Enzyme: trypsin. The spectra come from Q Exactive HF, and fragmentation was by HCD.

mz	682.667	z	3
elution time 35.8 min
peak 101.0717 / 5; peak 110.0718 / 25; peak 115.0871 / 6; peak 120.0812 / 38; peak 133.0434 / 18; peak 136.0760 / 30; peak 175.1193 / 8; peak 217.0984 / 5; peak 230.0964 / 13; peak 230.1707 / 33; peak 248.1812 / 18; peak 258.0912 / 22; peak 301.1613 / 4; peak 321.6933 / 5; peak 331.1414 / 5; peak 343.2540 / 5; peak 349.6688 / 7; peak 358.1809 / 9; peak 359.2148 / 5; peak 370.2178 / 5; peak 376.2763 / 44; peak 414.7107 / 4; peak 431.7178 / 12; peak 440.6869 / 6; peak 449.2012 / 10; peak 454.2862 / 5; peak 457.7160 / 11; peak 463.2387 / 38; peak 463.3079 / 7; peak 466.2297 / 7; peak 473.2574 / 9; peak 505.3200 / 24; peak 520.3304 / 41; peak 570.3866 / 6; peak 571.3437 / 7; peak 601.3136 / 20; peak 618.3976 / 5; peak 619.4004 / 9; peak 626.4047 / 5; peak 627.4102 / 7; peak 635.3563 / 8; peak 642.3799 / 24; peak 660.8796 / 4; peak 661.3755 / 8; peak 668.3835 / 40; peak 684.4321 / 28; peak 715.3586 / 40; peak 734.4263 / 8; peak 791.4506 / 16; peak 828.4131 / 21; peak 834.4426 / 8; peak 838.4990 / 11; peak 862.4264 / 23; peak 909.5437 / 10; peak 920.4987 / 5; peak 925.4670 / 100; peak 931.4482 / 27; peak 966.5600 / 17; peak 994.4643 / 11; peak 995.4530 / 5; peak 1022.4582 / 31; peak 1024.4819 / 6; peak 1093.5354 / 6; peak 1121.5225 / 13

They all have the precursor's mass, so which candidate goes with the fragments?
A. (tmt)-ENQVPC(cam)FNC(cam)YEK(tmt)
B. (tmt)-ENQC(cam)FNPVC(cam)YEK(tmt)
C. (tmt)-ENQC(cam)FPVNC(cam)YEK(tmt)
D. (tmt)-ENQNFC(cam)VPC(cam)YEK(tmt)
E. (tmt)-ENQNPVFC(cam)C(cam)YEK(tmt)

Answer: D
For the b and y ions, the match counts are 8 for A, 9 for B, 8 for C, 14 for D and 9 for E.

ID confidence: almost certain, 99%
What each peak is:
101.0717  imm. Q
120.0812  imm. F
133.0434  imm. C(cam)
136.0760  imm. Y
230.0964  int(PC(cam)-28)
230.1707  tag ion
258.0912  int(PC(cam))
359.2148  b(1)
376.2763  y(1)
414.7107  y(4)^2
463.2387  y(5)^2
473.2574  b(2)
505.3200  y(2)
601.3136  b(3)
668.3835  y(3)
715.3586  b(4)
828.4131  y(4)
862.4264  b(5)
925.4670  y(5)
994.4643  a(6)
1022.4582  b(6)
1093.5354  a(7)
1121.5225  b(7)